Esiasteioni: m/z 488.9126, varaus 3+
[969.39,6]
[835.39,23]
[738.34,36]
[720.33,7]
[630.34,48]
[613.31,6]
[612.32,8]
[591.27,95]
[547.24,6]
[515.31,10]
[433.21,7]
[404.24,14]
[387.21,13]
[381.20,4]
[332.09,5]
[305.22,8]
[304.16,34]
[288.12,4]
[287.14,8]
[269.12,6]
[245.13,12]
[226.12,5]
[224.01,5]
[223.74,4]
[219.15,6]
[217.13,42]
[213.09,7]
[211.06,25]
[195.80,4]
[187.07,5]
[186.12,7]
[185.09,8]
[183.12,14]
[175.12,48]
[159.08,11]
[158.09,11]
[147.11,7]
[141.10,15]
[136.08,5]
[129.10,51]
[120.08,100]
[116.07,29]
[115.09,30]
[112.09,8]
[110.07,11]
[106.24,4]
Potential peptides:
  (+26.02)-RFGKDPFTGEER [good]
Calculated monoisotopic mass: 1463.7157 Da
Error: +0.2 ppm
Backbone bonds with an ion: 9 of 11
Protein match: DNA-binding protein (H16_B1248, Q0K1T6)
Precursor neutral mass: 1463.716 Da
Interpreted peaks: 120.08 (imm(F)); 591.27 (y5); 175.12 (y1); 630.34 (b5); 217.13 (internal PF-CO); 738.34 (y6); 304.16 (y2); 835.39 (y7); 183.12 (b1); 387.21 (b3); 245.13 (internal PF); 158.09 (y1-NH3); 159.08 (internal TG); 515.31 (b4); 287.14 (y2-NH3); 185.09 (internal DP-CO); 112.09 (imm(R-NH3)); 612.32 (b5-H2O); 186.12 (internal GK); 433.21 (y3); 720.33 (y6-H2O); 213.09 (internal DP); 613.31 (b5-NH3); 187.07 (internal GE); 288.12 (internal TGE)

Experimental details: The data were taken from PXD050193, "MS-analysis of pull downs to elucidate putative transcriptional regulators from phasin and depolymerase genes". The sample was obtained from Cupriavidus necator H16. Recorded for this sample: strain: Re2058/pCB113 (derived from H16); material: promoter pull-down eluate from crude protein extract; medium: mineral salts medium with canola oil and urea; treatment: promoter DNA pull-down. The peptides come from proteins digested with trypsin. Acquired on Q Exactive HF. Fragment m/z values are singly charged equivalents where a charge could be assigned, and as recorded otherwise.